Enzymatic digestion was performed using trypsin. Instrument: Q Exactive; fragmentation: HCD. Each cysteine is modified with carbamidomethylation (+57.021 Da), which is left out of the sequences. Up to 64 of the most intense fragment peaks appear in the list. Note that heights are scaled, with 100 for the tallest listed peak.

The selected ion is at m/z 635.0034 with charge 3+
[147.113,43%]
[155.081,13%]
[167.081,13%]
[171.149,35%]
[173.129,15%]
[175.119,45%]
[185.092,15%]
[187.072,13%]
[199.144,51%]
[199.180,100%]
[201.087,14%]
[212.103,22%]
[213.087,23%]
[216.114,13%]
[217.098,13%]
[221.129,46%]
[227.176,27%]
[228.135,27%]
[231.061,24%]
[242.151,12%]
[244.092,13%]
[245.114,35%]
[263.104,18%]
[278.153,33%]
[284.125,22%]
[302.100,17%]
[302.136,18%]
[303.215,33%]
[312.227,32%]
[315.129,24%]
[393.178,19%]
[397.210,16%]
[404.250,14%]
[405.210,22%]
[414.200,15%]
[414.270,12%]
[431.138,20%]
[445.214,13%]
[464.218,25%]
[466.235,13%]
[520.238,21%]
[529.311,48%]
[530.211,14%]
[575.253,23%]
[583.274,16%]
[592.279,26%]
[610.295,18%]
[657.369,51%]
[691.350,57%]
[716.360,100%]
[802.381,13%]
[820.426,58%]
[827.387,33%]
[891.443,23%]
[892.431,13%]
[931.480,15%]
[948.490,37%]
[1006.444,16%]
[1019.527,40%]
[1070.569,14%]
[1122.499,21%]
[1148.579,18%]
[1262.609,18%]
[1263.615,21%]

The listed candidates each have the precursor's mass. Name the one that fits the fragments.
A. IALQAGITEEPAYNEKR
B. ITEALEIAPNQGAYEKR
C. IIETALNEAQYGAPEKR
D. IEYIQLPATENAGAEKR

C (IIETALNEAQYGAPEKR).

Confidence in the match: 0.99
Fragment ions:
a2	199.18
y7	820.43
y6	657.37
y4	529.31
y1	175.12
y9	1019.53
y8	948.49
y2	303.22
b2	227.18
int NEA	315.13
int ETA-H2O	284.13
y11 isotope	1263.62
int ETA	302.14
y11	1262.61
y10	1148.58
y8-NH3²⁺	466.24